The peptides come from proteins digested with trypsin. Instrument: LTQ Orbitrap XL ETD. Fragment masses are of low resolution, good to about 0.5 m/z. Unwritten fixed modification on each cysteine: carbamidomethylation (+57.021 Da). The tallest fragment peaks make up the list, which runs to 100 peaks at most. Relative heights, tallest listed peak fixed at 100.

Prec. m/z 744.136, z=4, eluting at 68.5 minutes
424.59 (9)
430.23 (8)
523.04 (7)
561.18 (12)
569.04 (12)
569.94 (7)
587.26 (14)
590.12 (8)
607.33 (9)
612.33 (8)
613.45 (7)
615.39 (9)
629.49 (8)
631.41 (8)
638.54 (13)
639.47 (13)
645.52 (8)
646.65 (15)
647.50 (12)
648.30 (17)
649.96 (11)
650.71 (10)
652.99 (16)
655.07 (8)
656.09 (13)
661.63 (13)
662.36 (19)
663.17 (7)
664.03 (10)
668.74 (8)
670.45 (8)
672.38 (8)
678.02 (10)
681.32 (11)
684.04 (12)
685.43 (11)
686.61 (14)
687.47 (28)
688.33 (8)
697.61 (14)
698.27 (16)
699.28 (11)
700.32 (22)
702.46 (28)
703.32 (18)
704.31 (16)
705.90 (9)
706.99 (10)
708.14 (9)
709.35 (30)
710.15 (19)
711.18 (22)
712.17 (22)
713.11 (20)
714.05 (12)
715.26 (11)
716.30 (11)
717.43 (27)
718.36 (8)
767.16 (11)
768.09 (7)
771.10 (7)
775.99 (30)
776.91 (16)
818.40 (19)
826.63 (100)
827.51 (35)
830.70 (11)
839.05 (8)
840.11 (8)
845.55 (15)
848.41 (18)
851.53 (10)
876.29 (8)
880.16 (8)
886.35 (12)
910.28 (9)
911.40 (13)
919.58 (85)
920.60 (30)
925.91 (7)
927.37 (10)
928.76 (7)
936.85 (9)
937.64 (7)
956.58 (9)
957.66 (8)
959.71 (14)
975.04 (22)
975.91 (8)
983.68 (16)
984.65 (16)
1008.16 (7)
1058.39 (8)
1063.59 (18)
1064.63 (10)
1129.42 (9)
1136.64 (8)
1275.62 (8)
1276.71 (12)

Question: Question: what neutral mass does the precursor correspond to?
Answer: With 1.00728 as the proton mass, (m/z − 1.00728) × 4 = 2972.515 Da.

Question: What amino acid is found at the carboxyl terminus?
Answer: Arginine, R.

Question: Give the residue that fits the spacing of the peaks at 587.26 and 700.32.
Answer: A residue mass of 113.08, that of leucine or isoleucine (L/I), matches the observed gap of 113.06.

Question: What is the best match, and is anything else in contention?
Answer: LAHTPSLQCQWTEEVQEHVLSLIVR
Confidence: 99%

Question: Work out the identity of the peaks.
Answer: [(587.26, "y(5)"), (607.33, "b(6)"), (700.32, "y(6)"), (775.99, "y(13)++"), (826.63, "y(14)++"), (848.41, "b(8)"), (919.58, "y(15)++"), (983.68, "y(16)++"), (1063.59, "y(17)++"), (1136.64, "b(10)")]

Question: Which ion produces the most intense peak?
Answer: The peak at m/z 826.63 belongs to y(14)++, i.e. the last 14 residues (TEEVQEHVLSLIVR), charge 2+.

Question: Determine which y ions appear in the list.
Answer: y5, y6, y13, y14, y15, y16 and y17.